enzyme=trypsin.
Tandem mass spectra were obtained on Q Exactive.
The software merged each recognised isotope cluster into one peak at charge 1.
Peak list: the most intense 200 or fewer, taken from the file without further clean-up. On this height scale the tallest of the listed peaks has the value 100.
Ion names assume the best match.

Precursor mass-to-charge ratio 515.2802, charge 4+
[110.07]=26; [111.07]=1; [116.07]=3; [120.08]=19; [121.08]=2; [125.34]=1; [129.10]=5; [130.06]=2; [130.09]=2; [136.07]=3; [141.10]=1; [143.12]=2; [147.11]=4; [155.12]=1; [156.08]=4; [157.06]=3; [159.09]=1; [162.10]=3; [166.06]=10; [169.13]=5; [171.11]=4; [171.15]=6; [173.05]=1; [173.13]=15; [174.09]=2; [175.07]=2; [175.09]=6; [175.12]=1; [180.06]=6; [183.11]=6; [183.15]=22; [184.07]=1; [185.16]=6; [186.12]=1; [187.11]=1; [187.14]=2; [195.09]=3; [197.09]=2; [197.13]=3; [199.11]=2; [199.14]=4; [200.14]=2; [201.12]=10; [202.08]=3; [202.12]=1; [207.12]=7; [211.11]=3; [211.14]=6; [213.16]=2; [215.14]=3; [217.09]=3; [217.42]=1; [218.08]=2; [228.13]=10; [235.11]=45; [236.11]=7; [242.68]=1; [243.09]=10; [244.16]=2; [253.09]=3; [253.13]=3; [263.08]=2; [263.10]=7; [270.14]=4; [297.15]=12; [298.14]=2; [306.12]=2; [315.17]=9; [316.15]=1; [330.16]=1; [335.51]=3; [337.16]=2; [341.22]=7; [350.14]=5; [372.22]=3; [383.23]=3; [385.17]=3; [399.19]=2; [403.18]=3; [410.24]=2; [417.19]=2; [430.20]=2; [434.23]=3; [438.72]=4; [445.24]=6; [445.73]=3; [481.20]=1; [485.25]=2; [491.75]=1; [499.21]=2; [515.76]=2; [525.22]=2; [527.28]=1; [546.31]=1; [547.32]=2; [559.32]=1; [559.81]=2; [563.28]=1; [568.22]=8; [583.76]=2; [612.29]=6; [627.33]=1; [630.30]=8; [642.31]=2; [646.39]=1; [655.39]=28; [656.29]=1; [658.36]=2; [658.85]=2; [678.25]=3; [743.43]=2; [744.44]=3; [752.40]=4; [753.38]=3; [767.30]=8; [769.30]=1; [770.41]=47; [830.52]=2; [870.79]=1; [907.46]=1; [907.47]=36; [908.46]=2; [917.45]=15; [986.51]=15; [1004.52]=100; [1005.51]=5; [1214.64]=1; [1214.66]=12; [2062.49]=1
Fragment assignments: y1 +K (147.11), y2 +P (244.16), y3 +P (341.22), y3^2 (171.11), y6 +GTR (655.39), y7 +N[Deamidated] (770.41), y8 +H (907.47), y9 +P (1004.52), y9^3 (335.51), y11 +PI (1214.66), y12^2 +T (658.36), b2 +IN (228.13), b3 +S (315.17), b6 +ISD (630.30), y1-18 (129.10), y1-17 (130.09), y7-18 (752.40), y7-17 (753.38), y8-18^2 (445.24), y8-17^2 (445.73), y9-18 (986.51), b2-17 (211.11), b3-18 (297.15), b3-17 (298.14), b4-18 (410.24), b6-18 (612.29), a2 (200.14), internal-N[Deamidated]G (173.05), internal-SI-28 (173.13), internal-NS-28 (174.09), internal-SI-18 (183.11), internal-PI-28 (183.15), internal-NS-18 (184.07), internal-IT-28 (187.14), internal-IT-18 (197.13), internal-TP (199.11), internal-SI (201.12), internal-NS (202.08), internal-PI (211.14), internal-IT (215.14), internal-HN[Deamidated] (253.09), internal-PHN[Deamidated] (350.14), internal-SISD (403.18), internal-SDIT (417.19), internal-N[Deamidated]GTR (430.20), Imm-H (110.07), Imm-H M+1 (111.07), internal-SI M+1 (202.12)
ID: INSISDITPIPHN[Deamidated]GTRPPK, probability 0.99
Chemical formula: C90H148N26O29
Calculated mass: 2057.0906 Da
Share of listed intensity explained: 60%
Cleavages seen: 12 of 18
Measured neutral mass: 2057.092 Da